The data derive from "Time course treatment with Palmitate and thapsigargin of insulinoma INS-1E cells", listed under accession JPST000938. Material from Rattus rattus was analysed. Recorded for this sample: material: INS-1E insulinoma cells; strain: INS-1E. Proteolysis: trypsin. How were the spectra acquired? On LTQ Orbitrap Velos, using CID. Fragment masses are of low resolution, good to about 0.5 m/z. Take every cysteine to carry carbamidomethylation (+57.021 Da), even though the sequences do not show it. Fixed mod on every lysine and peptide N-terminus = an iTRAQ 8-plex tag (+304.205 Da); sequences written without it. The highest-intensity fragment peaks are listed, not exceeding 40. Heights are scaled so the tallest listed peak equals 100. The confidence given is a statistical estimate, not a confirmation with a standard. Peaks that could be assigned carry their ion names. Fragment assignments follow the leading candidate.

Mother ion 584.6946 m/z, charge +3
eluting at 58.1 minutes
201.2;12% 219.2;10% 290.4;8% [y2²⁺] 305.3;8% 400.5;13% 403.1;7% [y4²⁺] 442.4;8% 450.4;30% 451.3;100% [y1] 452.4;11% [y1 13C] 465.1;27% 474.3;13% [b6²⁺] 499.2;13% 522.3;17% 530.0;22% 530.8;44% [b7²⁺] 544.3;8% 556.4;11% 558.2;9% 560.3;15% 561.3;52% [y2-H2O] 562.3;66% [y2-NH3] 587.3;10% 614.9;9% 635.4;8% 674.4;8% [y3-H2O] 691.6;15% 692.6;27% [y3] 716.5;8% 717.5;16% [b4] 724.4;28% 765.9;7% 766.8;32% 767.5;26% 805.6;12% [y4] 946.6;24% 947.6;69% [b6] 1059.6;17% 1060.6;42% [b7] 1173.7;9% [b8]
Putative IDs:
* VAEITELIQK [50%]
* LEDLATLIQK [45%]
More than one sequence is compatible with the scan.
Measured neutral mass: 1751.062 Da